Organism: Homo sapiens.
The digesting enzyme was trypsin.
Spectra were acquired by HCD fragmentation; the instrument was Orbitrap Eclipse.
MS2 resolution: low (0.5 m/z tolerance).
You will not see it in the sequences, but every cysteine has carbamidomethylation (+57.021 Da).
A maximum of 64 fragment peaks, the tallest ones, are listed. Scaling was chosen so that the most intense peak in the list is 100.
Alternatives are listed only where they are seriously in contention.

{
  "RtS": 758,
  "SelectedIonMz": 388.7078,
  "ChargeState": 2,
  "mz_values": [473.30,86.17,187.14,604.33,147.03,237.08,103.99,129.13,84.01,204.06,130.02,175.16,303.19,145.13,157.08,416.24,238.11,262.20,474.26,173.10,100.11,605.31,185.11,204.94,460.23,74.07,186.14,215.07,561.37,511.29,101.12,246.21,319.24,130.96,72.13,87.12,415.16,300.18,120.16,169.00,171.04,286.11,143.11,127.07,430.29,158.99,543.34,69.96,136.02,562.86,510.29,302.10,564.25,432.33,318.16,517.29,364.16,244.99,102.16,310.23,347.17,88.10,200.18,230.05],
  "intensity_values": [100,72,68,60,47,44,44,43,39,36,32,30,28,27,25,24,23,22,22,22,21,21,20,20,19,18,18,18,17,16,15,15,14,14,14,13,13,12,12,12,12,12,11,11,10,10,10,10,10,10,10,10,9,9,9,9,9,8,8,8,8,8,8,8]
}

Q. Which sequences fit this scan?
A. ATMGLAGR
Certainty: 0.99

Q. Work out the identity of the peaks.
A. 86.17 (L/I immonium) | 103.99 (M immonium) | 145.13 (a2) | 157.08 (y1-H2O) | 173.10 (b2) | 175.16 (y1) | 237.08 (y5²⁺) | 286.11 (b3-H2O) | 303.19 (y3) | 416.24 (y4) | 473.30 (y5) | 604.33 (y6) | 605.31 (y6 M+1)

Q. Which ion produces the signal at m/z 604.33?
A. Ion y6 is the peak at m/z 604.33: the last 6 residues (MGLAGR), charge 1+.

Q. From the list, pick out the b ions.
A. b2.

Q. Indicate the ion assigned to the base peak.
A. It is y5 at m/z 473.30: the last 5 residues (GLAGR), charge 1+.

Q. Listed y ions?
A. y1, y3, y4, y5 and y6.